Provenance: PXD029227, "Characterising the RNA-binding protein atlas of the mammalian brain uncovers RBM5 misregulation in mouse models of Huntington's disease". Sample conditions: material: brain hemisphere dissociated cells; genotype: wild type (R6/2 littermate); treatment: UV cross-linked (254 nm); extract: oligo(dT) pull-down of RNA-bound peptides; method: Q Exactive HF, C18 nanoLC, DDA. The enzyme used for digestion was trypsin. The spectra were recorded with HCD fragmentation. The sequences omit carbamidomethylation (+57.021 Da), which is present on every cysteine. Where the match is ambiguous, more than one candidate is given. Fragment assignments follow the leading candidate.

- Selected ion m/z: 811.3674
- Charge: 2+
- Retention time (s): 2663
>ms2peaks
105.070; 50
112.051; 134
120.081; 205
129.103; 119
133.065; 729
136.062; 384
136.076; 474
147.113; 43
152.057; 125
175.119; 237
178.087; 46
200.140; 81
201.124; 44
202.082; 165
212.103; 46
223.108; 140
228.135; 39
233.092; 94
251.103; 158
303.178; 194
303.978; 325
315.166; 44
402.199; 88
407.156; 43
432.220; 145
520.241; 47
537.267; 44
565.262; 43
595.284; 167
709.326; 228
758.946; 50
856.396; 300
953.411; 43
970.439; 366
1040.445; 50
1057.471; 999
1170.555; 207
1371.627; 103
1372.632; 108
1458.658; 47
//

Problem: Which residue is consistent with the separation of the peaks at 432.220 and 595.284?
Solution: Observed difference: 163.064. Matching residue: tyrosine (Y). Residue mass: 163.063.

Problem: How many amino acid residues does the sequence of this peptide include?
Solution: Residues: 13.

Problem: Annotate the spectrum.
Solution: 175.119 y1+ +R; 303.178 y2+ +Q; 432.220 y3+ +E; 595.284 y4+ +Y; 709.326 y5+ +N; 856.396 y6+ +F; 970.439 y7+ +N; 1057.471 y8+ +S; 1170.555 y9+ +L; 1371.627 y11+ +SN; 1458.658 y12+ +S; 251.103 b2+ +YS; 565.262 b5+ +SNL; 953.411 y7-NH3+; 1040.445 y8-NH3+; 233.092 b2-H2O+; 223.108 a2+; 537.267 a5+; 200.140 NL-CO internal; 201.124 LS internal; 202.082 SN internal; 228.135 NL internal; 315.166 SNL internal; 402.199 SSNL internal; 407.156 NYE internal; 120.081 imm(F); 136.076 imm(Y); 1372.632 y11+ isotope

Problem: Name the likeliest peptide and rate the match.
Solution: YSSNLSNFNYEQR
Est. probability: 0.99

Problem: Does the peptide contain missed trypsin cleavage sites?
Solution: No site was missed.

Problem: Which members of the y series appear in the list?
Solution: y1, y2, y3, y4, y5, y6, y7, y8, y9, y11 and y12.

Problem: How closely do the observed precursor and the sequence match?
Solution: m/z (calc) = 811.3657; error = +2.1 ppm.

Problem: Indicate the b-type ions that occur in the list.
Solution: b2 and b5.